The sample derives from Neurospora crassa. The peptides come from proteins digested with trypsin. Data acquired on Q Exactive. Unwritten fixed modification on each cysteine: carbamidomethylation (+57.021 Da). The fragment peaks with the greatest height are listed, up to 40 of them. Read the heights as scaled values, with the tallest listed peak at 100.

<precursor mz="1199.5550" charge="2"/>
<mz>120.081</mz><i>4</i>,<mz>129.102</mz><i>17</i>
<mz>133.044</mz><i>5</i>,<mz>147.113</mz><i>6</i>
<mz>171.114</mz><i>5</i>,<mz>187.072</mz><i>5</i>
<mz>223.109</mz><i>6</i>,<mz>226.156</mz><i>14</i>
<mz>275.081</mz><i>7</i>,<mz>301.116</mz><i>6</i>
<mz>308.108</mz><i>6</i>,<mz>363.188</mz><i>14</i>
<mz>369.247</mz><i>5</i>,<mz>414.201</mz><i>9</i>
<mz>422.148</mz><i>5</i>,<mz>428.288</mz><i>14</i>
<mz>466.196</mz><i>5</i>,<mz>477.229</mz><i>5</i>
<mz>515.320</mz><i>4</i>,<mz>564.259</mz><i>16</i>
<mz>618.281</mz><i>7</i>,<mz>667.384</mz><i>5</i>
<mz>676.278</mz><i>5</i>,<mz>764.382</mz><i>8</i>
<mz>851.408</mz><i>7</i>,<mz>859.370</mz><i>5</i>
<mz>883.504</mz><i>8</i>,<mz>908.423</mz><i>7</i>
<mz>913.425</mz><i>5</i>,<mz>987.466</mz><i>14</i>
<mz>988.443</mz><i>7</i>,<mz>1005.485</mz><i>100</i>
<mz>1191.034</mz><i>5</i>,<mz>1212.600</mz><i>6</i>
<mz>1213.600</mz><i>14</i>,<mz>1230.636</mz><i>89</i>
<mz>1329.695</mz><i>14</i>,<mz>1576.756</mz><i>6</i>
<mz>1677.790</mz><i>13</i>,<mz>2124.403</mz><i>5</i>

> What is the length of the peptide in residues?
The peptide is 22 residues long.

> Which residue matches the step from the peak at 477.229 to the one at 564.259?
Peak-to-peak difference 87.030; matches serine (S), residue mass 87.032.

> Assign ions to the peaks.
147.113 (y1 +K), 363.188 (y3 +SE), 477.229 (y4 +N), 564.259 (y5 +S), 764.382 (y7 +SL), 851.408 (y8 +S), 908.423 (y9 +G), 1005.485 (y10 +P), 1230.636 (y12 +PK), 1329.695 (y13 +V), 1576.756 (y15 +SC), 1677.790 (y16 +T), 171.114 (b2 +IG), 414.201 (b4 +EN), 129.102 (y1-18), 987.466 (y10-18), 988.443 (y10-17), 1212.600 (y12-18), 1213.600 (y12-17), 1191.034 (p-17^2), 187.072 (internal GE), 226.156 (internal PK), 275.081 (internal NC), 301.116 (internal GEN), 308.108 (internal CF), 422.148 (internal NCF), 120.081 (immonium F), 133.044 (immonium C(cam))

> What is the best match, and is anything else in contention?
  IGENCFTSCVPKPGSSLSNSEK (0.99)